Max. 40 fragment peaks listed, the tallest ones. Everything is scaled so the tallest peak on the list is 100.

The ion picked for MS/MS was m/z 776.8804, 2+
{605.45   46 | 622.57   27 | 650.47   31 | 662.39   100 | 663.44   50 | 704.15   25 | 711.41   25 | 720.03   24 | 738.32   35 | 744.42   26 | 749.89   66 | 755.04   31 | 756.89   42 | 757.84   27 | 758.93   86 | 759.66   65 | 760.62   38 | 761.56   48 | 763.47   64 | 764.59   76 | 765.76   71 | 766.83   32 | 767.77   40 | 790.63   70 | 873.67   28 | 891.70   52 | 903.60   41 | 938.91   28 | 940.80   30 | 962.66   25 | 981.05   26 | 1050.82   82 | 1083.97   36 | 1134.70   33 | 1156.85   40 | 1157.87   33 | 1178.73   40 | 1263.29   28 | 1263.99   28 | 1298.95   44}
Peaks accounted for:
605.45 y4
662.39 y5
790.63 y6
903.60 y7
1050.82 y8
1178.73 y10
720.03 y12 2+
650.47 b7
763.47 b8
891.70 b9
1134.70 b11
1263.99 b12
873.67 b9-H2O
622.57 a7
767.77 precursor-H2O 2+
663.44 y5 M+1
Candidates: {"GGIFGAFLQGWEDR": 0.99}
Chemical formula: C72H101N19O20 | Theoretical neutral mass: 1551.7470 Da | Precursor error: -0.5 ppm | Share of listed intensity explained: 43% | Backbone bonds with an ion: 9 of 13 | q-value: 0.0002 | Stretches of unproven order: I3-F4, G5-A6, D13-R14

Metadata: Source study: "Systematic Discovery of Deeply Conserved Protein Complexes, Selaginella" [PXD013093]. This one is from Selaginella moellendorffii. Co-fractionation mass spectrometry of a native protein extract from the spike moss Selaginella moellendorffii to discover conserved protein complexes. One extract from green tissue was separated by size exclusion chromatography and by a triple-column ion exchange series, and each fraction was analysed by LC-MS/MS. Recorded for this sample: run type: fraction series; material: green tissue; extract: native protein extract, size exclusion chromatography; fraction: SEC fraction 12. Peptides were produced with trypsin as the protease. Run on Orbitrap Fusion Lumos. Fragment masses are of low resolution, good to about 0.5 m/z.